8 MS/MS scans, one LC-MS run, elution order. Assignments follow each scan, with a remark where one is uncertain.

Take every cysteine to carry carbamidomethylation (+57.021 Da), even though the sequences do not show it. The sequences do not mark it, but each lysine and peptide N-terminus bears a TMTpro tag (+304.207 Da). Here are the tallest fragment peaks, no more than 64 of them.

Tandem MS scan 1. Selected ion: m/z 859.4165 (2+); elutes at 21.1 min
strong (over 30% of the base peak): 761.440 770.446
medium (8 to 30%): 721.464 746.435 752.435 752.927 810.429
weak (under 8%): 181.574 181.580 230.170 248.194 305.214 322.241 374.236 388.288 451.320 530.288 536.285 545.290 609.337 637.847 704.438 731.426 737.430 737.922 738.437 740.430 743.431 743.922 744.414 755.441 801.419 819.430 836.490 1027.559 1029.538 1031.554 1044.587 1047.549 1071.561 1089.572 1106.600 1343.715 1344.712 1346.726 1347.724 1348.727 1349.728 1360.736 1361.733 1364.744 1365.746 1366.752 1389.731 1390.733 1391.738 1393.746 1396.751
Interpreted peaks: 305.214 whole tag | 451.320 y1 | 704.438 y3-NH3 | 721.464 y3 | 810.429 precursor-H3PO4 2+ | 836.490 y4
Possible sequences:
- S[+79.9663]S[+79.9663]SRDNRK (prob. 45%)
- S[+79.9663]SS[+79.9663]RDNRK (prob. 35%)
- SS[+79.9663]S[+79.9663]RDNRK (prob. 5%)
The doubt is over which residue is modified.

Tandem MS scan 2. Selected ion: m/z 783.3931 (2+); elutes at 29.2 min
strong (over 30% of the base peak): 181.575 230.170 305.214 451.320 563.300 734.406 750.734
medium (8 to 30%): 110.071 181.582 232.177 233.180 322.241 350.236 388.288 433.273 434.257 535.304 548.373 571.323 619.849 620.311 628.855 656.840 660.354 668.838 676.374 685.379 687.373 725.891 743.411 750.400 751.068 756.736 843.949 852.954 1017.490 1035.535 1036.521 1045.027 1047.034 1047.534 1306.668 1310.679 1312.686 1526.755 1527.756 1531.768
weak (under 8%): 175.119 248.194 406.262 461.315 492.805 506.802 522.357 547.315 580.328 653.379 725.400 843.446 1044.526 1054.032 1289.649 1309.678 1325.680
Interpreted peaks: 305.214 whole tag | 433.273 b1 | 451.320 y1 | 547.315 b3 | 653.379 y3 | 687.373 b5-H3PO4 | 734.406 precursor-H3PO4 2+ | 1017.490 b8-H3PO4 | 1035.535 y8-H3PO4
Possible sequences:
- QGGAS[+79.9663]QSDK (prob. 95%)

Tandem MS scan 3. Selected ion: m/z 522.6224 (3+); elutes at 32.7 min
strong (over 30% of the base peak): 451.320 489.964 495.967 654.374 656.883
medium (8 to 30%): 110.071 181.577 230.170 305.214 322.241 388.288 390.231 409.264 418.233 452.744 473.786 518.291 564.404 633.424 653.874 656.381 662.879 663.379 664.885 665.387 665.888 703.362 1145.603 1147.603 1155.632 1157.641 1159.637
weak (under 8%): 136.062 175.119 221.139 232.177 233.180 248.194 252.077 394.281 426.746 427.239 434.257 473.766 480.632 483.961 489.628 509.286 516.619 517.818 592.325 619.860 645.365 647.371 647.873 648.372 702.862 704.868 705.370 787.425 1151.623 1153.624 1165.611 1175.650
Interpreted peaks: 305.214 whole tag | 418.233 b5 2+ | 434.257 b1 | 451.320 y1 | 452.744 b6-H3PO4 2+ | 489.964 precursor-H3PO4 3+ | 509.286 b7-H3PO4 2+ | 516.619 precursor-H2O 3+ | 517.818 y7-H3PO4 2+ | 564.404 y2 | 592.325 b3 | 633.424 y3-H3PO4
Possible sequences:
- EGTSRS[+79.9663]LK (prob. 95%)

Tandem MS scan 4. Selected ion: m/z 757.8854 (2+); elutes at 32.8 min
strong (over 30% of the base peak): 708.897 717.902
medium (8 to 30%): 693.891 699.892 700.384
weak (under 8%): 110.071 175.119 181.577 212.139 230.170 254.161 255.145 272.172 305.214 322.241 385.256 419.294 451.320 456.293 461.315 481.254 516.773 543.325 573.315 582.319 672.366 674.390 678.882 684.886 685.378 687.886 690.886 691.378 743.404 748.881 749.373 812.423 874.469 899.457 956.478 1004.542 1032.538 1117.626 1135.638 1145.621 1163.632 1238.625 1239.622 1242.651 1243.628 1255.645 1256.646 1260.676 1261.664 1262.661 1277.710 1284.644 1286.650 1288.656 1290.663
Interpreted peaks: 175.119 y1 | 254.161 y2-H2O | 255.145 y2-NH3 | 272.172 y2 | 305.214 whole tag | 385.256 y3 | 456.293 y4 | 461.315 b1 | 481.254 b7-H3PO4 2+ | 516.773 b8-H3PO4 2+ | 543.325 y5 | 573.315 b9-H3PO4 2+ | 672.366 y6 | 674.390 b4-H3PO4 | 708.897 precursor-H3PO4 2+ | 743.404 y7 | 748.881 precursor-H2O 2+ | 749.373 precursor-NH3 2+ | 812.423 y8-H3PO4 | 874.469 b6-H3PO4 | 899.457 y9-H3PO4 | 956.478 y10-H3PO4 | 1032.538 b8-H3PO4 | 1145.621 b9-H3PO4
Possible sequences:
- RGSS[+79.9663]AESALPR (prob. 85%)
- RGS[+79.9663]SAESALPR (prob. 15%)
The doubt is over which residue is modified.

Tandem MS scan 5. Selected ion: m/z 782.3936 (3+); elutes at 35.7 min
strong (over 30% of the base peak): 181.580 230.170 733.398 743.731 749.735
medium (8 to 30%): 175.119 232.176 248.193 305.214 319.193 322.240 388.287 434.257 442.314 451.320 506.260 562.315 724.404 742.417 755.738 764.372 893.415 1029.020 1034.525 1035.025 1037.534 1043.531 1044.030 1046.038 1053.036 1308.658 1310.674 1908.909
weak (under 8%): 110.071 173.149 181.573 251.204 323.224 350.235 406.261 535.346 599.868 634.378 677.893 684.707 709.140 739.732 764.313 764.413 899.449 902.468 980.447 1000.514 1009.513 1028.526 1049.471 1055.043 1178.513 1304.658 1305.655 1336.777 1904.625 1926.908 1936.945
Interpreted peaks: 305.214 whole tag | 406.261 a1 | 434.257 b1 | 442.314 y2 2+ | 451.320 y1 | 535.346 y4 2+ | 562.315 b2 | 599.868 y5 2+ | 634.378 y6-H3PO4 2+ | 677.893 y7-H3PO4 2+ | 742.417 y8-H3PO4 2+ | 749.735 precursor-H3PO4 3+ | 764.372 b4 | 893.415 b5 | 980.447 b6 | 1049.471 b7-H3PO4 | 1178.513 b8-H3PO4
Possible sequences:
- EQSDESS[+79.9663]EGEKK (prob. 98%)

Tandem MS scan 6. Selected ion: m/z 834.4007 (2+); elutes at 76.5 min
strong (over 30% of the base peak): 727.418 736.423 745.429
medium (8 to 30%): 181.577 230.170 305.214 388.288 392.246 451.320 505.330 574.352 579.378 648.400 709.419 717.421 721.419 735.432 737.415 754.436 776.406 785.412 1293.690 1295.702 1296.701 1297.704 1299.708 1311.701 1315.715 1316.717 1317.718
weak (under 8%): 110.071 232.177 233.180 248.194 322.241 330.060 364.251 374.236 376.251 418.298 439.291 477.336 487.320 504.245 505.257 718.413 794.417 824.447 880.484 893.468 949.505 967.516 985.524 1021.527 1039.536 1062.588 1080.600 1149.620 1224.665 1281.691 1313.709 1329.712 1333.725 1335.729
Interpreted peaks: 305.214 whole tag | 364.251 a1 | 392.246 b1 | 451.320 y1 | 477.336 a2 | 487.320 b2-H2O | 505.330 b2 | 574.352 b3-H3PO4 | 579.378 y2 | 648.400 y3-H3PO4 | 735.432 y4-H3PO4 | 737.415 b4-H3PO4 | 785.412 precursor-H3PO4 2+ | 824.447 b5-H3PO4
Possible sequences:
- SIS[+79.9663]YSS[+79.9663]QK (prob. 95%)

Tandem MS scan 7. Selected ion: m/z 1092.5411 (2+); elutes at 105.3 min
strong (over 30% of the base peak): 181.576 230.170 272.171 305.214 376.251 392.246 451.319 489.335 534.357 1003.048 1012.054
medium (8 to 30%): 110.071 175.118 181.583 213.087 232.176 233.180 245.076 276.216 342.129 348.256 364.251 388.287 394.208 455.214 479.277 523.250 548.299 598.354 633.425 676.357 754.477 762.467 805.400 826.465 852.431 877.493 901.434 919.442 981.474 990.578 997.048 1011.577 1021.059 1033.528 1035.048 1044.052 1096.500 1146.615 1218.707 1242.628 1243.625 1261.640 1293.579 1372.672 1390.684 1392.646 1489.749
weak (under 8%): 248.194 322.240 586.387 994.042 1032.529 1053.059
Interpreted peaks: 305.214 whole tag | 364.251 a1 | 392.246 b1 | 451.319 y1 | 479.277 b2 | 534.357 y2-CH4SO | 548.299 b3-H3PO4 | 598.354 y2 | 633.425 y3-CH4SO | 676.357 b4-H3PO4 | 762.467 y4-CH4SO | 805.400 b5-H3PO4 | 826.465 y4 | 877.493 y5-CH4SO | 919.442 b6-H3PO4 | 990.578 y6-CH4SO | 1032.529 b7-H3PO4
Possible sequences:
- SSS[+79.9663]QENLLDEVM[+15.9949]K (prob. 98%)

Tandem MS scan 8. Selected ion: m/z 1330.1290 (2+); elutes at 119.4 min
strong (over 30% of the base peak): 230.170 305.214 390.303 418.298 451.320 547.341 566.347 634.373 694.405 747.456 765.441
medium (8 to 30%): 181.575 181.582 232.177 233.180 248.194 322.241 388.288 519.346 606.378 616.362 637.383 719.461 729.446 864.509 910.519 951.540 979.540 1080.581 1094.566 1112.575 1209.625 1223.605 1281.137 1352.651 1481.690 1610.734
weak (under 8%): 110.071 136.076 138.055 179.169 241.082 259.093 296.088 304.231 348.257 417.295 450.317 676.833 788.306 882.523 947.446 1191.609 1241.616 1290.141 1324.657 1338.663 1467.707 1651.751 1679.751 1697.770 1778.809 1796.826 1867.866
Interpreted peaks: 136.076 imm(Y) | 241.082 int. EE-H2O | 259.093 int. EE | 305.214 whole tag | 390.303 a1 | 418.298 b1 | 451.320 y1 | 519.346 a2 | 547.341 b2 | 566.347 y2 | 606.378 a3 | 616.362 b3-H2O | 634.373 b3 | 637.383 y3 | 694.405 y4 | 719.461 a4 | 729.446 b4-H2O | 747.456 b4 | 765.441 y5 | 864.509 y6 | 882.523 a5 | 910.519 b5 | 951.540 y7 | 979.540 b6-H3PO4 | 1080.581 y8 | 1094.566 b7-H3PO4 | 1191.609 y9-H2O | 1209.625 y9 | 1223.605 b8-H3PO4 | 1281.137 precursor-H3PO4 2+ | 1338.663 y10 | 1352.651 b9-H3PO4 | 1467.707 y11 | 1481.690 b10-H3PO4 | 1610.734 b11-H3PO4 | 1651.751 y13-H3PO4 | 1697.770 b12-H3PO4 | 1796.826 b13-H3PO4 | 1867.866 b14-H3PO4
Possible sequences:
- LESLYS[+79.9663]DEEEESVAGADK (prob. 99%)

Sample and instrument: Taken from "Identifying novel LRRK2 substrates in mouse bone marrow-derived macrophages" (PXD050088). Sample organism: Mus musculus. The study asks how the Parkinson's disease-linked LRRK2 G2019S variant, and a kinase-dead D1994A mutant, change LRRK2 substrate phosphorylation in mouse bone marrow-derived macrophages after lysosomal damage. Wild-type and mutant macrophages, untreated or treated with LLOMe, were compared by TMTpro 16-plex proteomics and phosphoproteomics with four replicates per condition. Cells lysed in urea buffer, reduced, alkylated, digested with LysC and trypsin, TMTpro 16-plex labelled and pooled. Phosphopeptides enriched by sequential metal oxide affinity chromatography (SMOAC), basic reversed-phase fractionated, analysed on an Orbitrap Eclipse with HCD MS2 or SPS MS3. Peptides were generated by digestion with trypsin. Spectra were acquired by HCD fragmentation; the instrument was Orbitrap Eclipse.